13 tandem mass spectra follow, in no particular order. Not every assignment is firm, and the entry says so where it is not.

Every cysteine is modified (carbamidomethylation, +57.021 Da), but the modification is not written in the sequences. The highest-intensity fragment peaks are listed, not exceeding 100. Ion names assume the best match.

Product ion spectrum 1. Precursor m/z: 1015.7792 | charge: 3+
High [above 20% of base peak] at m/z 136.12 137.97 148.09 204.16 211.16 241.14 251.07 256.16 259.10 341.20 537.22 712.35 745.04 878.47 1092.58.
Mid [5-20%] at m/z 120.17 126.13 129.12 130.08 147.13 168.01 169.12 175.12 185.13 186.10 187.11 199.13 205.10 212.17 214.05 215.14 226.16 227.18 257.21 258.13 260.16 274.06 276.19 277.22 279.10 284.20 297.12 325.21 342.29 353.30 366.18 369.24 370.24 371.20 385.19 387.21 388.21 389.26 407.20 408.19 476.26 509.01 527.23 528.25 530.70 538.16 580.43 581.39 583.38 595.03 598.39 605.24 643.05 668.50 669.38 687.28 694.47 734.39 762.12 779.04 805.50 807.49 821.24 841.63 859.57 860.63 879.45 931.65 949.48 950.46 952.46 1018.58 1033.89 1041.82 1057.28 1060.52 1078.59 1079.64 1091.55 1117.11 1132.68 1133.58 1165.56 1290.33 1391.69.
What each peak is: y1+ 147.13 | y2+ 276.19 | y4+ 476.26 | y5+ 605.24 | y6+ 734.39 | y7+ 821.24 | y8+ 878.47 | y9+ 949.48 | y10+ 1078.59 | y11+ 1165.56 | y13+ 1391.69 | y14++ 745.04 | b3+ 256.16 | b4+ 369.24 | b7+ 580.43 | b11+ 952.46 | y2-NH3+ 259.10 | y3-H2O+ 387.21 | y3-NH3+ 388.21 | y10-H2O+ 1060.52 | imm F 120.17 | imm Y 136.12 | y8+ isotope 879.45 | y9+ isotope 950.46
Proposed peptide: AALIPGGLSDGQFYS[+79.9663]PPESEAGSEEAEEK - probable, 90% / AALIPGGLS[+79.9663]DGQFYSPPESEAGSEEAEEK - unlikely, 5%
PTMs: phosphorylation on S15 | Error: -0.6 ppm | Source protein: STARD3 N-terminal-like protein (STARD3NL, O95772)

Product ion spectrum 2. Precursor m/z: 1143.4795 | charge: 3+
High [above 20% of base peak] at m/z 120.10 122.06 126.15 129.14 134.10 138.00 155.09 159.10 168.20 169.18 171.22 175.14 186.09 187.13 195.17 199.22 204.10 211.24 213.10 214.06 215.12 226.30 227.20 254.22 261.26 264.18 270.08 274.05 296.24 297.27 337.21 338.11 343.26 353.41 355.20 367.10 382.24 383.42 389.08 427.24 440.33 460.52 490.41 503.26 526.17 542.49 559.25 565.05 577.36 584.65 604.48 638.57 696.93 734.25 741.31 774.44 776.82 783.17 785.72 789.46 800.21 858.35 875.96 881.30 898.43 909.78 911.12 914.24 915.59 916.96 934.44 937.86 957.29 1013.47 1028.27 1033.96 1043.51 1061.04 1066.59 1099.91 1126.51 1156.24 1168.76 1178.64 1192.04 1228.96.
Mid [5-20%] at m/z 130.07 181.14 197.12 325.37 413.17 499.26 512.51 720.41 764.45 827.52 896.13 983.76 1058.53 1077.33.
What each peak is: none made
Proposed peptide: unassigned

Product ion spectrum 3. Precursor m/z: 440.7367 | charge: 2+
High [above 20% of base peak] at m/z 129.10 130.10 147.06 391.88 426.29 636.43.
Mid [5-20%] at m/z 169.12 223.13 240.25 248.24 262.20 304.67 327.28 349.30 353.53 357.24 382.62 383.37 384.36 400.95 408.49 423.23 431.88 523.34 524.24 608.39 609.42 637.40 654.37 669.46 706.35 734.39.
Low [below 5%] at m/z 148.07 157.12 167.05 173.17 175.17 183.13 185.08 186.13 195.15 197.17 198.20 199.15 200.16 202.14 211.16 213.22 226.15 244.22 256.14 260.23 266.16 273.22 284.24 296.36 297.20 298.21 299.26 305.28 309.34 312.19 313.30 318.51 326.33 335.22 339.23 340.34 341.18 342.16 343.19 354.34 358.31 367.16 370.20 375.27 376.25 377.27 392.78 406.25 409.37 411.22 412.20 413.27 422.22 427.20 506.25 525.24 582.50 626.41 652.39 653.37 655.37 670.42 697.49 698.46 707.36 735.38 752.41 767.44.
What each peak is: y1+ 147.06 | y2+ 260.23 | y3+ 357.24 | y6+ 767.44 | y6++ 384.36 | b4+ 524.24 | b6+ 734.39 | y1-H2O+ 129.10 | y5-H2O+ 582.50 | y6-H3PO4+ 669.46 | b2-H3PO4+ 183.13 | b4-H2O+ 506.25 | b5-H3PO4+ 523.34 | b6-H3PO4+ 636.43 | a6+ 706.35 | b4-H3PO4+ or y4-H2O+ 426.29 | precursor-H3PO4++ 391.88 | precursor-H2O++ 431.88 | y3+ isotope 358.31 | b4+ isotope 525.24 | b6-H3PO4+ isotope 637.40 | y6-H3PO4+ isotope 670.42 | b6+ isotope 735.38
Proposed peptide: LS[+79.9663]RSPLK - possible, 50% / LSRS[+79.9663]PLK - possible, 45%
Source protein: Band 4.1-like protein 3 (EPB41L3, Q9Y2J2)

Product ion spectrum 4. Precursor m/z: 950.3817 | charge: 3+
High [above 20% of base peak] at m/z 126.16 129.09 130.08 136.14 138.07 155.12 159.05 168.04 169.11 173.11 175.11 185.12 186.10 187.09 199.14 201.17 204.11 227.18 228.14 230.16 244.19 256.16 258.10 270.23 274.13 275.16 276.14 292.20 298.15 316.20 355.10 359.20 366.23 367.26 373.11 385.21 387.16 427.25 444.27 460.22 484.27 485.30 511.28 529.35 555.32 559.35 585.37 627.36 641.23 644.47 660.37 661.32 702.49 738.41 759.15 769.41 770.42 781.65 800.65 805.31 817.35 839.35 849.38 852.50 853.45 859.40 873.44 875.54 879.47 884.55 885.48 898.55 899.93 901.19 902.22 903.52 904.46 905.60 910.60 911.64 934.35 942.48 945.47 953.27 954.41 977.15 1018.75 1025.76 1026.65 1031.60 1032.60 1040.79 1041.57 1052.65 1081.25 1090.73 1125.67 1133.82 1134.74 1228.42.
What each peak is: y4+ 460.22 | y5+ 627.36 | y7+ 884.55 | y15++ 953.27 | b2+ 201.17 | b3+ 258.10 | b4+ 387.16 | b7+ 817.35 | b8+ 945.47 | y1-H2O+ 129.09 | y3-H2O+ 385.21 | y5-H3PO4+ 529.35 | b5-H2O+ 555.32 | b16-H3PO4++ 934.35 | a2+ 173.11 | a3+ 230.16 | imm Y 136.14 | imm W 159.05
Proposed peptide: AEGEWEDQEALDYFS[+79.9663]DKES[+79.9663]GKQK - likely, 80% / AEGEWEDQEALDY[+79.9663]FSDKES[+79.9663]GKQK - unlikely, 20%
Source protein: Bcl-2-associated transcription factor 1 (BCLAF1, Q9NYF8)

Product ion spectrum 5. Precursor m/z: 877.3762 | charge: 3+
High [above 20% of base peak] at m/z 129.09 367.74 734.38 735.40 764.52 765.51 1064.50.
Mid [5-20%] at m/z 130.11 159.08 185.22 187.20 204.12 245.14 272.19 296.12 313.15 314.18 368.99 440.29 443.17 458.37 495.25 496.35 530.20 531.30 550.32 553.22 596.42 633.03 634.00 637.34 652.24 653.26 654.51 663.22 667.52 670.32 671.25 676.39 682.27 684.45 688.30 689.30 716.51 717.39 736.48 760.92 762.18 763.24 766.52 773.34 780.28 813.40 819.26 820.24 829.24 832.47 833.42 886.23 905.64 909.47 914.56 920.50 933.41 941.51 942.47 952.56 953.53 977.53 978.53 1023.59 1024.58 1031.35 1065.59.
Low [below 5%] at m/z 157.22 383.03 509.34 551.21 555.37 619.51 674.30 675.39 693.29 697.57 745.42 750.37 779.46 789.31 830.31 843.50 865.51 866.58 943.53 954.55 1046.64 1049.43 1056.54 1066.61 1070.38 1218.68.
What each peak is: y6+ 550.32 | y7+ 637.34 | y8+ 734.38 | y8++ 367.74 | y9+ 833.42 | y10+ 920.50 | y11+ 977.53 | y12+ 1064.50 | b2+ 185.22 | b3+ 272.19 | b5+ 530.20 | b7+ 688.30 | y17-H3PO4++ 773.34 | b7-H2O+ 670.32 | b11-H3PO4+ 1056.54 | b7-H2O+ isotope 671.25 | b7+ isotope 689.30 | y8+ isotope 735.40 | y11+ isotope 978.53 | y12+ isotope 1065.59
Proposed peptide: SPSEESAPTTS[+79.9663]PESVSGSVPSSGSSGR - likely, 70% / SPSEESAPTTSPES[+79.9663]VSGSVPSSGSSGR - unlikely, 15% / SPSEESAPTT[+79.9663]SPESVSGSVPSSGSSGR - unlikely, 5%
Source protein: UV excision repair protein RAD23 homolog A (RAD23A, P54725)

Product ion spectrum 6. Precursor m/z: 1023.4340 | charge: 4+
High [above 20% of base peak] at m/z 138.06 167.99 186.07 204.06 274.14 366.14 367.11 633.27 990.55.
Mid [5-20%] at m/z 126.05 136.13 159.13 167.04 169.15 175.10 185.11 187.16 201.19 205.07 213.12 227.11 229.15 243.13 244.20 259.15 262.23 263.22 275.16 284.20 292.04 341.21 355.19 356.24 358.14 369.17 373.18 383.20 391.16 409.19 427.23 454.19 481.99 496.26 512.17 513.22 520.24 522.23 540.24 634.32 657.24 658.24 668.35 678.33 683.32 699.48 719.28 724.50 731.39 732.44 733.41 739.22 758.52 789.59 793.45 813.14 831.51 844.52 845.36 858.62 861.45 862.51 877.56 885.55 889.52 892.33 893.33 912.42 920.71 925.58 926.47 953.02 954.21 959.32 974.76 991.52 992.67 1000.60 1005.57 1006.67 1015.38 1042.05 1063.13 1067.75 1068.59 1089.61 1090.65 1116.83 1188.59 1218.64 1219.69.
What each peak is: none made
Proposed peptide: no confident match

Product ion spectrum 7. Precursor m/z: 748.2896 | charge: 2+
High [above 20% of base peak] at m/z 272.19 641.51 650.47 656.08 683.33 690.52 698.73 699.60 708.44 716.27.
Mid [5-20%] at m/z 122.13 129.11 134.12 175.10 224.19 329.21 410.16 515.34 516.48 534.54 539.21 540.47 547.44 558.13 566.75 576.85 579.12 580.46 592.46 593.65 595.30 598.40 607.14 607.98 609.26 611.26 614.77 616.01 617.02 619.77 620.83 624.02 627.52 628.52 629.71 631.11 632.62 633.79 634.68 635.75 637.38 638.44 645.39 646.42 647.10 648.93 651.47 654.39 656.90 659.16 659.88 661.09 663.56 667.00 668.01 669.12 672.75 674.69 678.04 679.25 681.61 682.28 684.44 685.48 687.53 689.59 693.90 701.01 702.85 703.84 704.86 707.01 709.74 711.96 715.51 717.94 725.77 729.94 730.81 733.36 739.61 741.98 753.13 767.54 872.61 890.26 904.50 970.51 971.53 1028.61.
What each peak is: y1+ 175.10 | y2+ 272.19 | b4+ 329.21 | b6+ 515.34 | y5-H3PO4+ 645.39 | y8-H3PO4+ 970.51 | b3-H2O+ 224.19 | b5-H2O+ 410.16 | b7-H2O+ 598.40 | precursor-H3PO4++ 699.60 | precursor-H2O++ 739.61
Proposed peptide: SPGSVSTHHS[+79.9663]S[+79.9663]PR - probable, 85% / SPGSVST[+79.9663]HHSS[+79.9663]PR - unlikely, 5%
PTMs: phosphorylation on S10 and phosphorylation on S11 | Error: -0.5 ppm | Source protein: Membrane-associated guanylate kinase, WW and PDZ domain-containing protein 2 (MAGI2, Q86UL8)

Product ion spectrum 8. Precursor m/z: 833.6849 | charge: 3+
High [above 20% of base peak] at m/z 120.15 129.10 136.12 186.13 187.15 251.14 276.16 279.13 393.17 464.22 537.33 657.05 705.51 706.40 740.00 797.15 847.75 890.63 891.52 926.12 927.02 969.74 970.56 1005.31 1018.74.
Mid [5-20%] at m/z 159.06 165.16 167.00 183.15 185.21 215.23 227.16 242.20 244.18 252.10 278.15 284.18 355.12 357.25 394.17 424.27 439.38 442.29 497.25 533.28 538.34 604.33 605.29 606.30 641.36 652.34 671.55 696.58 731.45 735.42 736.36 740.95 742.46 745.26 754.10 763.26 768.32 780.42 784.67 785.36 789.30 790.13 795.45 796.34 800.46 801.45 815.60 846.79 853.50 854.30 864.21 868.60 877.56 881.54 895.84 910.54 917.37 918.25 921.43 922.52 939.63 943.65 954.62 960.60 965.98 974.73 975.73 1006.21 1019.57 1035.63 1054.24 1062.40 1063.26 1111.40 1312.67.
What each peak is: y4+ 537.33 | y5+ 652.34 | y7+ 910.54 | y11+ 1312.67 | y11++ 657.05 | y12++ 705.51 | y15++ 895.84 | y16++ 939.63 | y18++ 1018.74 | y19++ 1054.24 | b2+ 279.13 | b3+ 393.17 | b4+ 464.22 | b5++ 276.16 | y2-H2O+ 244.18 | y13-H3PO4++ 740.00 | y16-H3PO4++ 890.63 | y17-H3PO4++ 926.12 | y18-H3PO4++ 969.74 | b5-H2O+ 533.28 | b6-H2O+ 604.33 | a2+ 251.14 | b15++ or y21+++ 795.45 | imm F 120.15 | imm Y 136.12 | b3+ isotope 394.17 | y4+ isotope 538.34
Proposed peptide: DYNASASTIS[+79.9663]PPSSMEEDKFSR - probable, 95%
PTMs: phosphorylation on S10 | Error: +0.8 ppm | Source protein: Microtubule-associated protein 1B (MAP1B, P46821)

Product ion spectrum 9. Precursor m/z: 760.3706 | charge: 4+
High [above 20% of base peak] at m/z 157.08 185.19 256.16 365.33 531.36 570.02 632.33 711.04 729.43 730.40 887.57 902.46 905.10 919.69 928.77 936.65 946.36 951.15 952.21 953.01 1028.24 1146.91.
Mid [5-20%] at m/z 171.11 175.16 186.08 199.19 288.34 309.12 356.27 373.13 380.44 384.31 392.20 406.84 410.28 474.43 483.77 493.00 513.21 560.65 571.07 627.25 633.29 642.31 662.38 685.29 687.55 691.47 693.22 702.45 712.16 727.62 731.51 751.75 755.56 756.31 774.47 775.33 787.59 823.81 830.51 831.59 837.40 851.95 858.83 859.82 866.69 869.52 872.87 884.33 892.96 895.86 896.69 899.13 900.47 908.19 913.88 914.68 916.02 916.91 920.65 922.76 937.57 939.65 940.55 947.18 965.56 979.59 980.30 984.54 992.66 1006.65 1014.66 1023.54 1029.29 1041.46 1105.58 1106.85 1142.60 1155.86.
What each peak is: y1+ 175.16 | y3+ 373.13 | y4+ 474.43 | y5+ 531.36 | y6+ 632.33 | y7+ 729.43 | y7++ 365.33 | y8+ 830.51 | y9+ 887.57 | y10+ 984.54 | y11+ 1041.46 | y12++ 570.02 | y24+++ 823.81 | y27+++ 905.10 | y28+++ 928.77 | y29+++ 952.21 | b2+ 185.19 | b3+ 256.16 | b5+ 384.31 | b19++ 951.15 | b21++ 1028.24 | b24++ 1155.86 | y9-H2O+ 869.52 | y11-H2O+ 1023.54 | b11-H2O+ 965.56 | a2+ or y1-H2O+ 157.08 | y3-NH3+ or a5+ 356.27 | b18-H3PO4++ or b17++ 866.69 | y6+ isotope 633.29 | y7+ isotope 730.40
Proposed peptide: ALAAGADSPKTEEARPS[+79.9663]PAPGPGTPTGTPTR - possible, 50% / ALAAGADS[+79.9663]PKTEEARPSPAPGPGTPTGTPTR - possible, 40% / ALAAGADSPKT[+79.9663]EEARPSPAPGPGTPTGTPTR - unlikely, 5%
Source protein: TBC1 domain family member 10B (TBC1D10B, Q4KMP7)

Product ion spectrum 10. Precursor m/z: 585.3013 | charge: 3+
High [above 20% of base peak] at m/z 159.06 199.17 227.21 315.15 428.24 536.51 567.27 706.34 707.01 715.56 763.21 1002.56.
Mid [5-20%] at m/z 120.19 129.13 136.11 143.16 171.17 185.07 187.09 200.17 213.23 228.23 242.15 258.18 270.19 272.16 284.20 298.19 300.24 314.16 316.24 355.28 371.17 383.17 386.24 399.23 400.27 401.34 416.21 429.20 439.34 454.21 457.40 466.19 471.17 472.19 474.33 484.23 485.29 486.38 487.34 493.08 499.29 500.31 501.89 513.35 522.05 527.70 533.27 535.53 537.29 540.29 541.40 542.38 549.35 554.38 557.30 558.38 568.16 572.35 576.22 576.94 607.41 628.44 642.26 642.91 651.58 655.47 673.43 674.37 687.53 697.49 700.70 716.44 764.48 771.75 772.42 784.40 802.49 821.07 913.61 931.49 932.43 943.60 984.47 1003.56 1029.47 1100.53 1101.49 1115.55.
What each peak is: y3+ 416.21 | y6++ 386.24 | y8+ 1029.47 | y9+ 1100.53 | y10++ 607.41 | y11++ 700.70 | y13++ 764.48 | y14++ 821.07 | b2+ 227.21 | b3+ 284.20 | b4+ 355.28 | b5+ 541.40 | y1-H2O+ 129.13 | y5-H3PO4+ 572.35 | y6-H3PO4+ 673.43 | y7-H3PO4+ 802.49 | y8-H3PO4+ 931.49 | y8-H3PO4++ 466.19 | y9-H3PO4+ 1002.56 | y9-H3PO4++ 501.89 | y10-H3PO4+ 1115.55 | y10-H3PO4++ 558.38 | y11-H3PO4++ 651.58 | y13-H3PO4++ 715.56 | a2+ 199.17 | imm W 159.06 | y6-H3PO4+ isotope 674.37 | y8-H3PO4+ isotope 932.43 | y9-H3PO4+ isotope 1003.56 | y9+ isotope 1101.49
Proposed peptide: ILGAWLAEETSS[+79.9663]LRK - likely, 80% / ILGAWLAEETS[+79.9663]SLRK - unlikely, 15%
Source protein: Neurochondrin (NCDN, Q9UBB6)

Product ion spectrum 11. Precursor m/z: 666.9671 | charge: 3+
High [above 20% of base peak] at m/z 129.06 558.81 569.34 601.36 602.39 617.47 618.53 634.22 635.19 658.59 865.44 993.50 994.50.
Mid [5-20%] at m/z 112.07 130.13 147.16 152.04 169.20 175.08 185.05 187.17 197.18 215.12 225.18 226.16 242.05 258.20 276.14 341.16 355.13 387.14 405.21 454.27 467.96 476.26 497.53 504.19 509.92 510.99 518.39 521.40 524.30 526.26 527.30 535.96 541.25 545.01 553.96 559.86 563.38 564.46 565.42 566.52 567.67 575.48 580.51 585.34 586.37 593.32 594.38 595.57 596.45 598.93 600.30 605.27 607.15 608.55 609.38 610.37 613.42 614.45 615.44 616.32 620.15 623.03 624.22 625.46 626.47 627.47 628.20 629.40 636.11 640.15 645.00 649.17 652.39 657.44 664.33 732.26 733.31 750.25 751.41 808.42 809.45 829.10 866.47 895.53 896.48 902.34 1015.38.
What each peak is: y1+ 175.08 | y4+ 476.26 | y5+ 563.38 | y6+ 664.33 | y7+ 751.41 | y8+ 808.42 | y9+ 865.44 | y13++ 625.46 | b6+ 569.34 | b7+ 750.25 | b3-NH3+ 242.05 | b7-H2O+ 732.26 | b10-H3PO4++ 454.27 | precursor-H3PO4+++ 634.22 | y8+ isotope 809.45 | y9+ isotope 866.47
Proposed peptide: GNSRPGT[+79.9663]PSAEGGSTSSTLR - possible, 55% / GNS[+79.9663]RPGTPSAEGGSTSSTLR - possible, 40%
Source protein: General transcription factor IIF subunit 1 (GTF2F1, P35269)

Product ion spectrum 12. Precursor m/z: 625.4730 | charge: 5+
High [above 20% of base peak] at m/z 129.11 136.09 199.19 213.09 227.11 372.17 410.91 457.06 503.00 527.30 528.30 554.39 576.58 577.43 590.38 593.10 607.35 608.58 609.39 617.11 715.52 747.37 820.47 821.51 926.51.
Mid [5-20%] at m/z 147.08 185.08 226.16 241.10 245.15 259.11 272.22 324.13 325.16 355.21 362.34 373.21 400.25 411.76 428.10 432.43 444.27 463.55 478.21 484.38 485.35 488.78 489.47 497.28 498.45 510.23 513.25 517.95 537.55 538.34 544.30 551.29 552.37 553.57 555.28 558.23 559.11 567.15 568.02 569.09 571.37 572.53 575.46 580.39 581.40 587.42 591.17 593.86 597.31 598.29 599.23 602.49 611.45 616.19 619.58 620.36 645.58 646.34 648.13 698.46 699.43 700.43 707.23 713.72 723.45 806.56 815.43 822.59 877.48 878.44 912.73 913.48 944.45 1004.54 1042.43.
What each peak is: y4+ 513.25 | y6+ 723.45 | y7+ 820.47 | y7++ 410.91 | y14++ 806.56 | y15+++ 576.58 | y16++ 912.73 | b7++ 457.06 | b8+ 1042.43 | b11++ 699.43 | b2-H2O+ 226.16 | y7+ isotope 821.51
Proposed peptide: KDES[+79.9663]EEDEEEPDFAVHSHLPPLHSNR - confident, 99%
PTMs: phosphorylation on S4 | Error: +1.0 ppm | Source protein: Protein FAM163B (FAM163B, P0C2L3)

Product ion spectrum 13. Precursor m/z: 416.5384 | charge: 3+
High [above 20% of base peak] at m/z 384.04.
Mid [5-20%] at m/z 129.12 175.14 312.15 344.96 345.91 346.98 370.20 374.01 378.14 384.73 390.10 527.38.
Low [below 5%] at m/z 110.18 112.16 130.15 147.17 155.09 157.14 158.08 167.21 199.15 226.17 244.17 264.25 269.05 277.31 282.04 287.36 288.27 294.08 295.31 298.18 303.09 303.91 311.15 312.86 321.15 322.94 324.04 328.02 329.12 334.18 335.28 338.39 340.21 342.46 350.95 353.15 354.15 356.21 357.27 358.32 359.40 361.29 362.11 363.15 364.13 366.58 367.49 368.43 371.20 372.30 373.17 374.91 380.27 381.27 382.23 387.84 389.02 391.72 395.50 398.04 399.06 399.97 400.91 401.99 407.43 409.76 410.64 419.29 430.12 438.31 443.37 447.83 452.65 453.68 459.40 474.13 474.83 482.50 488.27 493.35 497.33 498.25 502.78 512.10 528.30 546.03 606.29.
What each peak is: y1+ 175.14 | y5+ 527.38 | b2+ 244.17 | a1+ 129.12 | precursor-H3PO4+++ 384.04 | y5+ isotope 528.30
Proposed peptide: RSS[+79.9663]GPRPPSAR - probable, 85% / RS[+79.9663]SGPRPPSAR - unlikely, 15%
PTMs: phosphorylation on S3 | Error: +0.2 ppm | Source protein: UBX domain-containing protein 2B (UBXN2B, Q14CS0)

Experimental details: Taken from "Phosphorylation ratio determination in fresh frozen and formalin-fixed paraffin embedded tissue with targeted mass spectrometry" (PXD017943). Source organism: Homo sapiens. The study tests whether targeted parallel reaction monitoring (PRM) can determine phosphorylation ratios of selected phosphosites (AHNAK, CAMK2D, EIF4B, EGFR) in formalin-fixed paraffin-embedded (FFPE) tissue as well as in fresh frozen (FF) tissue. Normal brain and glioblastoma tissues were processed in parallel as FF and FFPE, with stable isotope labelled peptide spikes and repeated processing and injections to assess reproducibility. Tissue sections lysed in Rapigest (FFPE after xylene/ethanol deparaffinisation, 90°C), reduced, alkylated, trypsin digested, spiked with SIL peptides, C18 desalted and Fe-NTA enriched on AssayMAP Bravo; PRM on Orbitrap Fusion Lumos. MS/MS acquired on Orbitrap Fusion Lumos. MS2 resolution: low (0.5 m/z tolerance).